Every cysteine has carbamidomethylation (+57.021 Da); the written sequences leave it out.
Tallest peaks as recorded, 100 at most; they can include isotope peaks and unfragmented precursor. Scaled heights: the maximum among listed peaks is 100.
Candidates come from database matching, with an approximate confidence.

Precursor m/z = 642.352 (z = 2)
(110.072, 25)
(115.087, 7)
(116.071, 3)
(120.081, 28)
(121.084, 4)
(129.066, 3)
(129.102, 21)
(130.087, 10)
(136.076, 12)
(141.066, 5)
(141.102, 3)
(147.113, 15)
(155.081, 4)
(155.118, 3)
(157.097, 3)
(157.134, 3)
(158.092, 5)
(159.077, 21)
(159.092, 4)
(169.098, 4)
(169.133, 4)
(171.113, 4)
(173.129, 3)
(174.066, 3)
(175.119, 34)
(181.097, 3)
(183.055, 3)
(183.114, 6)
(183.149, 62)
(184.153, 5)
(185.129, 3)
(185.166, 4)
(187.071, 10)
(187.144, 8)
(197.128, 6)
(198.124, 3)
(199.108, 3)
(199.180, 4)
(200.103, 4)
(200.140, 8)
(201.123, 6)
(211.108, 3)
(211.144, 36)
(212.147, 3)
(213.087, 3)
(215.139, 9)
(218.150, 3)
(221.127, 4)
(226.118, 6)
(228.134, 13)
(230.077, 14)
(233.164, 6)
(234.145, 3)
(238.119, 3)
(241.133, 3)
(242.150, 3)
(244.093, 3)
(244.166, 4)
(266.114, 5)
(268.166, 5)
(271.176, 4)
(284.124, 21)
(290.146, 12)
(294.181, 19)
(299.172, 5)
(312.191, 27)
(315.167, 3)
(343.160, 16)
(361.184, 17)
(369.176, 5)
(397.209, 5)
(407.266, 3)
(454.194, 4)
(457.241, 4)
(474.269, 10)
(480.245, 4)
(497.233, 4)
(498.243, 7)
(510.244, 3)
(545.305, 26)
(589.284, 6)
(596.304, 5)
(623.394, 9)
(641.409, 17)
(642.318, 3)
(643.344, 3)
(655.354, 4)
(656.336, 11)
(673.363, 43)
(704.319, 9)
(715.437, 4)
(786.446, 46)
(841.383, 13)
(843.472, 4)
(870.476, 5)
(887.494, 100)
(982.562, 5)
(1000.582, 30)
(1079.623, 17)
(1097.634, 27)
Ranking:
1. DAPLTLQALGER (high)
Formula: C55H94N16O19; Cleavages seen: 9 of 11; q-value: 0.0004; Neutral mass: 1282.689 Da
Explained peaks:
int AP-CO: 141.10
int AL-CO: 157.13
y1-NH3: 158.09
a2: 159.08
int AP: 169.10
int LG: 171.11
y1: 175.12
int PL-CO: 183.15
int PL-CO isotope: 184.15
int AL: 185.13
b2: 187.07
int LT-CO: 187.14
int LT-H2O: 197.13
int QA: 200.10
int PL: 211.14
int PL isotope: 212.15
int LT: 215.14
int LQ: 242.15
b3-H2O: 266.11
b3: 284.12
int PLT-H2O: 294.18
int PLT: 312.19
y3: 361.18
b4: 397.21
y4-NH3: 457.24
y4: 474.27
b5-H2O: 480.25
y5: 545.31
y6-H2O: 655.35
y6-NH3: 656.34
y6: 673.36
y7: 786.45
y8-NH3: 870.48
y8: 887.49
y9-H2O: 982.56
y9: 1000.58
y10-H2O: 1079.62
y10: 1097.63

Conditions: The study covers Spodoptera frugiperda and Trichoplusia ni. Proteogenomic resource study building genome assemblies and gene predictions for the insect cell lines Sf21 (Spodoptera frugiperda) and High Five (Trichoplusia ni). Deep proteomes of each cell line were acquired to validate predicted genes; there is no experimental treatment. Cleaved with trypsin. Fragments with a clear isotope pattern were recalculated as singly charged ions.